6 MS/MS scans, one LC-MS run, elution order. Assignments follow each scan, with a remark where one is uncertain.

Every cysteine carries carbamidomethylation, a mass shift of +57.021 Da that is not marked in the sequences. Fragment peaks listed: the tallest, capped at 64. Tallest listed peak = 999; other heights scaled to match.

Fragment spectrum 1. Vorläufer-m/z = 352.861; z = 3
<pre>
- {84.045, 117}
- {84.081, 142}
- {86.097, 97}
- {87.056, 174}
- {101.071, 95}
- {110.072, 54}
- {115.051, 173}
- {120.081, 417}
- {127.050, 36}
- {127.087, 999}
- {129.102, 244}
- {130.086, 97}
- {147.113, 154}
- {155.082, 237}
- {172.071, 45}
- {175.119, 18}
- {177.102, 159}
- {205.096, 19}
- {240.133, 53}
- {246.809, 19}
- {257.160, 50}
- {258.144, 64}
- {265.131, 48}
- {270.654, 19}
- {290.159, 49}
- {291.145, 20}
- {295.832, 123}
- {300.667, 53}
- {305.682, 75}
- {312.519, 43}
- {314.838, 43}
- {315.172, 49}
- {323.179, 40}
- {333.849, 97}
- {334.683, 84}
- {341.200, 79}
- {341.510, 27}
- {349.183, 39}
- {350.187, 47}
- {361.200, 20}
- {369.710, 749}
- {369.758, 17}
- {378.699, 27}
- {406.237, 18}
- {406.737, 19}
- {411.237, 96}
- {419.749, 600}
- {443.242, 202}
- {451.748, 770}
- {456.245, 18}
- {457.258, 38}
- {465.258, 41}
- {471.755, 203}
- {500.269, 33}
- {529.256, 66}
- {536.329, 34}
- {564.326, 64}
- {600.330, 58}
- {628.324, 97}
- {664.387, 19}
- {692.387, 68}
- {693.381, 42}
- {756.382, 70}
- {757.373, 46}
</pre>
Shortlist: unassigned

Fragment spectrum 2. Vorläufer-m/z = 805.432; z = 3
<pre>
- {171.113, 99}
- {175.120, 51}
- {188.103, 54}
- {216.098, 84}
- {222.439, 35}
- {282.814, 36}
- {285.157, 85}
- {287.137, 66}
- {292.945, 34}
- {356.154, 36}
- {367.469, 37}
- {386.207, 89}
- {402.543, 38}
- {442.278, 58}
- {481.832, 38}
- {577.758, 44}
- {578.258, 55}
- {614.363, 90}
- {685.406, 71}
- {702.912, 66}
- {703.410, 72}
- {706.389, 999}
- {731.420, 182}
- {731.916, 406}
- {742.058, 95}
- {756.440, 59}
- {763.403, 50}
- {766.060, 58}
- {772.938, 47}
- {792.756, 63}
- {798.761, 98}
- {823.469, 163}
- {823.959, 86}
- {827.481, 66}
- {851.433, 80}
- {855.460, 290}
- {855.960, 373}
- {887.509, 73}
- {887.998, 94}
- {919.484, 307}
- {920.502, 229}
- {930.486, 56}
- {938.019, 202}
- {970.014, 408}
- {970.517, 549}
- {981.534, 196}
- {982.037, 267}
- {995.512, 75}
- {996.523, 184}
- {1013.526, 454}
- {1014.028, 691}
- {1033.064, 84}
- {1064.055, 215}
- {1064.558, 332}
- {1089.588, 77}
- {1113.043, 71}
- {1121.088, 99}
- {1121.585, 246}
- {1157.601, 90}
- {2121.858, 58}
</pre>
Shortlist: unassigned

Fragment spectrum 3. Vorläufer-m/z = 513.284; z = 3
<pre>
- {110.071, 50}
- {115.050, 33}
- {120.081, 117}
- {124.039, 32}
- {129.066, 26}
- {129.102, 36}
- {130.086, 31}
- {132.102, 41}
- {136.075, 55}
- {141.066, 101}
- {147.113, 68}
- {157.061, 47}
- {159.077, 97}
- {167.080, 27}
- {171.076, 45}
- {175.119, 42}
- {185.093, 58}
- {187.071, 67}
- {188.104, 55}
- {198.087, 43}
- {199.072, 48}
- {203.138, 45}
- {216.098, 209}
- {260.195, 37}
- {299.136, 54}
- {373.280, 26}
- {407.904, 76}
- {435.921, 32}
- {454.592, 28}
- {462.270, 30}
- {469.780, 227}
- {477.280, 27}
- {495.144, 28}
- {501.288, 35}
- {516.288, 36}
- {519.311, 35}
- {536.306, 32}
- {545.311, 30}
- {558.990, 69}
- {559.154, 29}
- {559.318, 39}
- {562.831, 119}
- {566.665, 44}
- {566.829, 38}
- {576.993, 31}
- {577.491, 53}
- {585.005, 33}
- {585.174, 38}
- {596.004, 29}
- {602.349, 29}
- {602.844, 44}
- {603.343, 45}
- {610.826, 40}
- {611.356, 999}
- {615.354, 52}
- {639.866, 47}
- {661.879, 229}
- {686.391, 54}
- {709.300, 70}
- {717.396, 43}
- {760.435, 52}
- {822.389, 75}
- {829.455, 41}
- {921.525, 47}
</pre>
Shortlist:
* NTTPSVPSLR(me)GAAPR | 90%
PTMs: methylation on R10
Protein: Protein VCF1 (VCF1, Q969W3)
Taxon: Homo sapiens
Residues the ladder does not order: N1-T2, P7-P14
Matched peaks: internal GA 129.066; internal PS-H2O 167.080; y1 175.119; internal PS 185.093; a2 188.104; b2-H2O 198.087; b2-NH3 199.072; b2 216.098; b3-H2O 299.136; y12^3 407.904; y9^2 469.780; y10^2 519.311; y11^2 562.831; y12-H2O^2 602.349; y12-NH3^2 602.844; y12-NH3^2+i 603.343; y12^2 611.356; y13^2 661.879; y9-NH3 921.525

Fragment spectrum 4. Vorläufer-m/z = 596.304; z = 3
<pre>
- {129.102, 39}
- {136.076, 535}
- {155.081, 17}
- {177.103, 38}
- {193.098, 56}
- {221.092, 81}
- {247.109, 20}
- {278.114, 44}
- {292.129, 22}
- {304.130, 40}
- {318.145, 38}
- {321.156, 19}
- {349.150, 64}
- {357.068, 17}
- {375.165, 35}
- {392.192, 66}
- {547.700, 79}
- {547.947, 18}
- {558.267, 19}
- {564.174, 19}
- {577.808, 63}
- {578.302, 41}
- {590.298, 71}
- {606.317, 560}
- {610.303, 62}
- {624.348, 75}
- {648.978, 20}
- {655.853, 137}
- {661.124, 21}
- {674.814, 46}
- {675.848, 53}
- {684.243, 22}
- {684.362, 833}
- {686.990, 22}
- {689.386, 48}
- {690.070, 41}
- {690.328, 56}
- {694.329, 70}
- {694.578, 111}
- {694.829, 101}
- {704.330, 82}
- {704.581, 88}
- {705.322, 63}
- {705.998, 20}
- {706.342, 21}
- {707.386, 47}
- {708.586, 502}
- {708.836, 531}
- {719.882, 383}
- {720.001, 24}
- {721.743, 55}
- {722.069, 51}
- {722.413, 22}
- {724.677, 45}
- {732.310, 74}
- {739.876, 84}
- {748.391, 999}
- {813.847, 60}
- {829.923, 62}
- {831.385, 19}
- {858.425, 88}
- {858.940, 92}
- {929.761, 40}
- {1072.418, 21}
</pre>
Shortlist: not identified

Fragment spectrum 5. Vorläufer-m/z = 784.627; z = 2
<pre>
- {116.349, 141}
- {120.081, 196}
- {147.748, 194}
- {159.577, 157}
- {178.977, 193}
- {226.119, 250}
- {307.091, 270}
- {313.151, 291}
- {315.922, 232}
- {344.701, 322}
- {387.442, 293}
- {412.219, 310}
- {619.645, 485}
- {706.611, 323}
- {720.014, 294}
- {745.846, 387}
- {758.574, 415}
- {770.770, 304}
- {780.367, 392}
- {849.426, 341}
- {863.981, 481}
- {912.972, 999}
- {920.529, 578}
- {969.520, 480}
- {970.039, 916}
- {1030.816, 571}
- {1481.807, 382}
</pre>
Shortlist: no reliable match

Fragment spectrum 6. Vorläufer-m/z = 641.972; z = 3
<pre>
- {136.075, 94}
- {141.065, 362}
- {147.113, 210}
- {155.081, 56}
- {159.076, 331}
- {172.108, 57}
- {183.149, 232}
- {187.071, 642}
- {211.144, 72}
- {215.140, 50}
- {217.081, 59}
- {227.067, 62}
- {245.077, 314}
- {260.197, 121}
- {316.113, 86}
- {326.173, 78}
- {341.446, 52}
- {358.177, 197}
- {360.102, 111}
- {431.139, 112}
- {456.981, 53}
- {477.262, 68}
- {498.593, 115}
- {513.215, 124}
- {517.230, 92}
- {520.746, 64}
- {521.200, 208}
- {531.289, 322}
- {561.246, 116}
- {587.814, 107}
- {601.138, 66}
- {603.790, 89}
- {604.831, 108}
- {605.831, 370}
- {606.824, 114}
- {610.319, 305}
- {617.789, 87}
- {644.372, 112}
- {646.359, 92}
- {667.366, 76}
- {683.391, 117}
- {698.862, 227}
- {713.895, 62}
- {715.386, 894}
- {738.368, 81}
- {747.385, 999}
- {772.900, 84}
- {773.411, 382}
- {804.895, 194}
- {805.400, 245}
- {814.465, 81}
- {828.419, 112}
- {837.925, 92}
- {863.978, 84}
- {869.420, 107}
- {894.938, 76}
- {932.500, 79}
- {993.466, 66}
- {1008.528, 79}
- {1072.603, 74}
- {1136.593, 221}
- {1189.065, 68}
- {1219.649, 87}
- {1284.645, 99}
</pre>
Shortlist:
* ADEDPIM(ox)GFHQM(ox)FLLK | 85%
* none of these | 15%
PTMs: oxidation on M7 and oxidation on M12
Protein: Nuclear transport factor 2 (NUTF2, P61970)
Taxon: Homo sapiens
Residues the ladder does not order: A1-D2, I6-M7, G8-F9, H10-L14
Matched peaks: y1 147.113; a2 159.076; b2 187.071; y2 260.197; b3 316.113; internal DPI 326.173; internal PIM(ox) 358.177; internal DED 360.102; b4 431.139; y11^2 698.862; y12-CH4SO^2 715.386; y12^2 747.385; y13-CH4SO^2 772.900; y13^2 804.895; y13^2+i 805.400; y14^2 869.420; y7 932.500; y9 1136.593

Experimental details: Source species: Homo sapiens. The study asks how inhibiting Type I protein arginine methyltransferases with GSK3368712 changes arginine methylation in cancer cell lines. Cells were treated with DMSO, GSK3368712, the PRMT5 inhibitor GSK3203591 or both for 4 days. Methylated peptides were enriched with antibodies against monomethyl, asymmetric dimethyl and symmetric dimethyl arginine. Enzyme: trypsin. Fragmentation used: HCD.